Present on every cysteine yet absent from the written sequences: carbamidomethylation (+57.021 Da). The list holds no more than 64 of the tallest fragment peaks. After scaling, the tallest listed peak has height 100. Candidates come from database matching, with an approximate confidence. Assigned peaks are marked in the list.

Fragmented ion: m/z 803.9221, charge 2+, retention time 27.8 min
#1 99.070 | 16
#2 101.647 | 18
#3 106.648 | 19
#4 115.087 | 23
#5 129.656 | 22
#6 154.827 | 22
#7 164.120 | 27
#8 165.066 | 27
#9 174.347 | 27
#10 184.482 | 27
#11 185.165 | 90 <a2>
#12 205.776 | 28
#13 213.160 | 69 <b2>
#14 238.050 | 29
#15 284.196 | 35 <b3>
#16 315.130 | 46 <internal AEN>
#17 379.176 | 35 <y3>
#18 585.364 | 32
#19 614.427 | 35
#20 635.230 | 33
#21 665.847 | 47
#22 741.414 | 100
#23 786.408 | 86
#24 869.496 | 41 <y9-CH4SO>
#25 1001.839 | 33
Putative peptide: VIAENFNGGKVVGM[+15.9949]R
ID confidence: toss-up, 60%
Other candidates: none of these (toss-up, 40%)

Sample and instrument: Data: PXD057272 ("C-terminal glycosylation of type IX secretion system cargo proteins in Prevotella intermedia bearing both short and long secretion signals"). Sample origin: Prevotella intermedia ATCC 25611 = DSM 20706. Conditions of this sample: strain: ATCC 25611; medium: brain-heart infusion and tryptic soy broth with hemin, vitamin K and cysteine; time: 24 h growth. Proteins were cut into peptides with trypsin. These spectra were measured on Orbitrap Fusion Lumos.